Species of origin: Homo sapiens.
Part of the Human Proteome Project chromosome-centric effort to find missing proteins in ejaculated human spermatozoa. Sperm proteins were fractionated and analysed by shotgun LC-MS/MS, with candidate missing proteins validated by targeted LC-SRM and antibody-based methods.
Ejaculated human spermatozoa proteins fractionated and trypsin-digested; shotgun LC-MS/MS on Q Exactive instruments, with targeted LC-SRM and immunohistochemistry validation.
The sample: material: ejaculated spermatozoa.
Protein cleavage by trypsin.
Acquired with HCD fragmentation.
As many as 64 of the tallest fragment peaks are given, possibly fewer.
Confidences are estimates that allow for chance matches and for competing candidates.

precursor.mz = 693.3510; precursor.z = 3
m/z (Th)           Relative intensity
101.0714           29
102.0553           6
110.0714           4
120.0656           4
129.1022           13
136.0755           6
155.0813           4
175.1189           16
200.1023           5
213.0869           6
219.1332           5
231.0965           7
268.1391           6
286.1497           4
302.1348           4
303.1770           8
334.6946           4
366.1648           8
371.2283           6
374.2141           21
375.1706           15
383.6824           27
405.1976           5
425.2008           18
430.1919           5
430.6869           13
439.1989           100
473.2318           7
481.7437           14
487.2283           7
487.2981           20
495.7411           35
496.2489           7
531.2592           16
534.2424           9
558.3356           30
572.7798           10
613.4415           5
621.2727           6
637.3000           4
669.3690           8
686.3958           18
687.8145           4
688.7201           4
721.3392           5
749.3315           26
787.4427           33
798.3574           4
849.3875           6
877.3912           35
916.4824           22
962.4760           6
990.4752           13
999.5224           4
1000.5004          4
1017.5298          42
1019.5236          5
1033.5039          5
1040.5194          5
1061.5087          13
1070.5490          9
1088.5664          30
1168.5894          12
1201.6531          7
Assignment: [Gln->pyro-Glu]-QRHESQQLATETQALAQR, 99%
Modified residues: cyclisation to pyroglutamate on the N-terminus
Formula: C85H140N30O31
Precursor error: +0.5 ppm
Cleavages seen: 16 of 17
From protein: Tektin-4 (TEKT4, Q8WW24)
Protein positions: 65-82
Measured neutral mass: 2077.031 Da
Residues whose order the peaks leave open: Q1-R2
Peak identities: 175.1189 [y1+]; 303.1770 [y2+]; 374.2141 [y3+]; 487.2981 [y4+]; 558.3356 [y5+]; 686.3958 [y6+]; 787.4427 [y7+]; 916.4824 [y8+]; 1017.5298 [y9+]; 1088.5664 [y10+]; 1201.6531 [y11+]; 268.1391 [b2+]; 405.1976 [b3+]; 534.2424 [b4+]; 621.2727 [b5+]; 749.3315 [b6+]; 375.1706 [b6++]; 877.3912 [b7+]; 439.1989 [b7++]; 990.4752 [b8+]; 495.7411 [b8++]; 1061.5087 [b9+]; 531.2592 [b9++]; 286.1497 [y2-NH3+]; 669.3690 [y6-NH3+]; 999.5224 [y9-H2O+]; 1000.5004 [y9-NH3+]; 1070.5490 [y10-H2O+]; 302.1348 [b5-H2O++]; 366.1648 [b6-H2O++]; 430.1919 [b7-H2O++]; 430.6869 [b7-NH3++]; 487.2283 [b8-NH3++]; 572.7798 [b10-H2O++]; 637.3000 [b11-H2O++]; 721.3392 [a6+]; 962.4760 [a8+]; 200.1023 [QA internal]; 213.0869 [TE-H2O internal]; 231.0965 [TE internal]; 101.0714 [imm(Q)]; 102.0553 [imm(E)]; 110.0714 [imm(H)]